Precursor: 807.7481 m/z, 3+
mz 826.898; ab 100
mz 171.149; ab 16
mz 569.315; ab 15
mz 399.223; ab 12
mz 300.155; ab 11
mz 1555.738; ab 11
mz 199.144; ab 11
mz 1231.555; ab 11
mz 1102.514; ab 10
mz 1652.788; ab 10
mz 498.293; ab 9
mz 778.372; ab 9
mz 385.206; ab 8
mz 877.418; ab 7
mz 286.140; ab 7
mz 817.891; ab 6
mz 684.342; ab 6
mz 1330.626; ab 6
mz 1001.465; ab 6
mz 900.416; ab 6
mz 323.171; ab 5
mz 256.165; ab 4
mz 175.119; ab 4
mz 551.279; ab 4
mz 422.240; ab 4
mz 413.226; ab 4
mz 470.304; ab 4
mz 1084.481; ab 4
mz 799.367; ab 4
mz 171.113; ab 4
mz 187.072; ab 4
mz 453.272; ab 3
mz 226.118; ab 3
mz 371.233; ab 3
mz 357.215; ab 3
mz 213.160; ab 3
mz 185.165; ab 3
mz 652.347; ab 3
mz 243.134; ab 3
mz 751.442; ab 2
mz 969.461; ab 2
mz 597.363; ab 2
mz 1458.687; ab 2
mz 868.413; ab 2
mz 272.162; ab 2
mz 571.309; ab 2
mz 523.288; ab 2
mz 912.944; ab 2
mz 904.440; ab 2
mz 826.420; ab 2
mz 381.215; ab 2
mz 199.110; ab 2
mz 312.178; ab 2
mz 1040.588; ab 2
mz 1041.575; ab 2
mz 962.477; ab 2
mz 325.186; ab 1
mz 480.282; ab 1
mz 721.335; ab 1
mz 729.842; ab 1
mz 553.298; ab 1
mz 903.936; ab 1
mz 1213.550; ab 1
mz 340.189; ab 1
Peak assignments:
| m/z | ion |
|---|---|
| 175.119 | y1 +R |
| 312.178 | y2 +H |
| 413.226 | y3 +T |
| 569.315 | y5 +GV |
| 684.342 | y6 +D |
| 799.367 | y7 +D |
| 900.416 | y8 +T |
| 1001.465 | y9 +T |
| 1102.514 | y10 +T |
| 1231.555 | y11 +E |
| 1330.626 | y12 +V |
| 1458.687 | y13 +Q |
| 729.842 | y13^2+ |
| 1555.738 | y14 +P |
| 778.372 | y14^2+ |
| 1652.788 | y15 +P |
| 826.898 | y15^2+ |
| 877.418 | y16^2+ +T |
| 912.944 | y17^2+ +A |
| 962.477 | y18^2+ +V |
| 199.144 | b2 +VV |
| 256.165 | b3 +G |
| 385.206 | b4 +E |
| 498.293 | b5 +L |
| 597.363 | b6 +V |
| 1213.550 | y11-H2O |
| 721.335 | y13-NH3^2+ |
| 817.891 | y15-H2O^2+ |
| 868.413 | y16-H2O^2+ |
| 903.936 | y17-H2O^2+ |
| 480.282 | b5-H2O |
| 751.442 | b8-H2O |
| 171.149 | a2 |
| 357.215 | a4 |
| 171.113 | internal VA |
| 185.165 | internal LV-CO |
| 187.072 | internal GE |
| 213.160 | internal LV |
| 226.118 | internal PQ |
| 243.134 | internal EL |
| 272.162 | internal VAT |
| 286.140 | internal VGE |
| 300.155 | internal GEL |
| 323.171 | internal PPQ |
| 325.186 | internal PQV |
| 399.223 | internal VGEL |
| 422.240 | internal PPQV |
| 551.279 | internal PPQVE |
| 904.440 | y17-H2O^2+ iso1 |
Ranking: {"VVGELVATPPQVETTTDDGVTHR": "very high"}
Mods: none
Molecular formula: C103H169N29O38
Cleavages seen: 20 of 22
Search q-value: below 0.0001
Protein match: DUF1015 domain-containing protein (FRAAL5189, Q0RFB7)
Position in protein: 165-187
Neutral mass: 2420.222 Da
Residues whose order the peaks leave open: G19-V20

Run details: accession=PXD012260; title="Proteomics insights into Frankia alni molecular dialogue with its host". The sample is from Frankia alni ACN14a. Sample details: strain: ACN14a. Digestion protease: trypsin. The data come from Q Exactive.